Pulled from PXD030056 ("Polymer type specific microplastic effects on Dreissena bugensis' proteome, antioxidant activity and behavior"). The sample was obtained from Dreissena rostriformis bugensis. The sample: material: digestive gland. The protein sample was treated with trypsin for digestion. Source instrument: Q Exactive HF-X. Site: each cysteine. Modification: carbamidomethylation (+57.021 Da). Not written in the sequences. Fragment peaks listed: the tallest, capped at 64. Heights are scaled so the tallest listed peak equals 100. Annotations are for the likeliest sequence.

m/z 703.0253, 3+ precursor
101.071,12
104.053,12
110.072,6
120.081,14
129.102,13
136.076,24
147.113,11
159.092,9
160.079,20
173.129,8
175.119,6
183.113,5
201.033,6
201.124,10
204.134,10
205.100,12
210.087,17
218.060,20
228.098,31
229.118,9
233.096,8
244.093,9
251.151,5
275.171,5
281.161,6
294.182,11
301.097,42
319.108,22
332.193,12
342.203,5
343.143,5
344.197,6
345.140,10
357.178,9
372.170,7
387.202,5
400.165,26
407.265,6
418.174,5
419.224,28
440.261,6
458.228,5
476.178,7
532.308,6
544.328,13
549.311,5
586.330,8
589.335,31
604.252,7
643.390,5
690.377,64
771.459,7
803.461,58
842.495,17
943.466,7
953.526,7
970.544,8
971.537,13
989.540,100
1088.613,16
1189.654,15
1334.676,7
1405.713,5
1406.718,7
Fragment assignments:
mz,ion
101.071,imm Q
104.053,imm M
110.072,imm H
120.081,imm F
129.102,y1-H2O
136.076,imm Y
147.113,y1
204.134,y3²⁺
205.100,a2
233.096,b2
294.182,y2
342.203,internal DLI
343.143,b3-H2O
345.140,internal TQD
357.178,internal QDL
407.265,y3
458.228,internal TQDL
476.178,b4
544.328,y4
643.390,y5
771.459,y6
842.495,y7
953.526,y8-NH3
970.544,y8
1334.676,y11
1405.713,y12
1406.718,y12 isotope
Top hit: MTQDLIASNYQAQVHIFK
Certainty: 0.99
Elemental formula: C94H147N25O28S
Theoretical neutral mass: 2106.0568 Da
Matched intensity: 28%
Bond coverage: 12 of 17
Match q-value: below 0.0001
From protein: K Homology domain-containing protein (DPMN_129122, A0A9D4H8G3)
Residues whose order the peaks leave open: M1-T2, Q3-D4, S8-Y10
Further peaks fit a co-eluting peptide: GCTVWLTGLSGAGK/2 at m/z 703.86, with b2 218.060, y3 275.171, b3 319.108, y4 332.193, b4 418.174, y5 419.224, y6 532.308, b5 604.252, y8 690.377, y9 803.461, y10 989.540, y11 1088.613, y12 1189.654